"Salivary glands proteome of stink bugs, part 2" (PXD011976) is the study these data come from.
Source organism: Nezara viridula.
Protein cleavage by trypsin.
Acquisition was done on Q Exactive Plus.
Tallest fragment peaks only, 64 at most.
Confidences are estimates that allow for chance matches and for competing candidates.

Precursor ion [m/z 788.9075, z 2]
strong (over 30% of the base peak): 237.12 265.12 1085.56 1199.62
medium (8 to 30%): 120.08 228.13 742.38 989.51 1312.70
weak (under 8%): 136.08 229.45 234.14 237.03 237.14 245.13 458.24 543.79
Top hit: TYINPFVFFVDSK [90%]
Molecular formula: C78H109N15O20
Calculated mass: 1575.7973 Da
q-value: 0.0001
From protein: Uncharacterized protein (NEZAVI_LOCUS3229, A0A9P0GYF8)
Order not shown by the fragments: T1-Y2, P5-V7, F8-D11, S12-K13
Fragment annotation: 237.12 (a2), 265.12 (b2), 1085.56 (y9), 1199.62 (y10), 742.38 (y6), 228.13 (int IN), 1312.70 (y11), 120.08 (immonium F), 234.14 (y2), 136.08 (immonium Y), 245.13 (int PF), 458.24 (int NPFV)